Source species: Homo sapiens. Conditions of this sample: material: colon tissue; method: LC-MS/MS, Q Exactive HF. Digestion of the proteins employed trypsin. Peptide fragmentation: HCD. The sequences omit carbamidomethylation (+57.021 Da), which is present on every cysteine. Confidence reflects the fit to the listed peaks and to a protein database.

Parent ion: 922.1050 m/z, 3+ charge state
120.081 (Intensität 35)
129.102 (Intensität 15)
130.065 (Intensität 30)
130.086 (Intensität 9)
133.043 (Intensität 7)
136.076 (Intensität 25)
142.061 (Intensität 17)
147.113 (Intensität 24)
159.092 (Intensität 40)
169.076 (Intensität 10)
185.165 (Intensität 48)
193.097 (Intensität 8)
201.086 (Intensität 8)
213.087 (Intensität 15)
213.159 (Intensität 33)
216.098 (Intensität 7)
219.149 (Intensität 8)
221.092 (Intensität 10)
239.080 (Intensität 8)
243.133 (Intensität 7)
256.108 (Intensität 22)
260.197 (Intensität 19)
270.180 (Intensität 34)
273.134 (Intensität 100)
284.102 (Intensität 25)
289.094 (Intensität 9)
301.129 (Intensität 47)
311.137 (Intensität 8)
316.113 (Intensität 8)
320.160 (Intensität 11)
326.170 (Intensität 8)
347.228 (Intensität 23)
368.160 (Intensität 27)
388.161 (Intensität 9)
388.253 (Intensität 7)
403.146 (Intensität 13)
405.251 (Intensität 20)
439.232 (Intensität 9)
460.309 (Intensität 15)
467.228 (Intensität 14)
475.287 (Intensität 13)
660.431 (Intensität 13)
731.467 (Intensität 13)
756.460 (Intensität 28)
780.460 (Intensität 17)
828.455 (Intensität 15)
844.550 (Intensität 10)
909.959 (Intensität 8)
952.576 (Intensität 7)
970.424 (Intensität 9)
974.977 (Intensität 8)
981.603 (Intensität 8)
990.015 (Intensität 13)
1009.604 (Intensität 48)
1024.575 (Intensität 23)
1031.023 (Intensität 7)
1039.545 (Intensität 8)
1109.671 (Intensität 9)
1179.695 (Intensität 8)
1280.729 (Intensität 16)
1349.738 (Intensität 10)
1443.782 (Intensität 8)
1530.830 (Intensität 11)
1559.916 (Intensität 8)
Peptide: NWSDAELECQSYGNGAHLASILSLK via the M+1 peak
Reliability: 0.90
Also possible: none
Modifications: only the fixed ones | Backbone bonds with an ion: 16 of 24 | Taxon: Homo sapiens | Observed mass: 2763.293 Da (M+1 peak) | Order not shown by the fragments: N1-W2, D4-E6, L7-E8, C9-Q10, G13-N14, G15-A16, S20-I21
Annotation:
mz,ion
129.10,y1-H2O
130.09,y1-NH3
133.04,immonium C(cam)
136.08,immonium Y
147.11,y1
159.09,immonium W
260.20,y2
273.13,a2
284.10,b2-NH3
301.13,b2
316.11,DAE internal
347.23,y3
388.16,b3
403.15,SDAE internal
460.31,y4
660.43,y6
731.47,y7
844.55,y8
909.96,y17++
981.60,y9
1031.02,y19++
1109.67,y11
1280.73,y13
1443.78,y14
1530.83,y15